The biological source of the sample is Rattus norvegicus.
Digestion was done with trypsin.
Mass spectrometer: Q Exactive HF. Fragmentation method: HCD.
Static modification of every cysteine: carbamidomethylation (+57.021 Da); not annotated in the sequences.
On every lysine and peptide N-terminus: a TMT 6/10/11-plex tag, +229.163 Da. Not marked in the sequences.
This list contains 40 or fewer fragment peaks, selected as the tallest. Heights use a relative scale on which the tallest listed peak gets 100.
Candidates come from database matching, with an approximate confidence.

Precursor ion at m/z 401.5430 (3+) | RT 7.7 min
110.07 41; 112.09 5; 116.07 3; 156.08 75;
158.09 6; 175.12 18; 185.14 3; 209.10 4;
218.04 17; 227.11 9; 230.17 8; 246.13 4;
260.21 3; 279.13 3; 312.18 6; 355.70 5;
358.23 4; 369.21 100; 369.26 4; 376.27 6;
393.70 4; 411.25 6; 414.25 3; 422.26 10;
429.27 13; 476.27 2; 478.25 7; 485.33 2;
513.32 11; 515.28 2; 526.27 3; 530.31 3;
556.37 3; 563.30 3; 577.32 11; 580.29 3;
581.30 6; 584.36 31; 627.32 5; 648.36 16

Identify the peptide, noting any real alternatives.
AGAM[+15.9949]TDVHR (confidence 99%)

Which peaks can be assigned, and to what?
110.07 -> H immonium, 112.09 -> R-NH3 immonium, 158.09 -> y1-NH3, 175.12 -> y1, 230.17 -> cleaved tag, 312.18 -> y2, 358.23 -> b2, 411.25 -> y3, 429.27 -> b3, 526.27 -> y4, 627.32 -> y5

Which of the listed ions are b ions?
b2 and b3.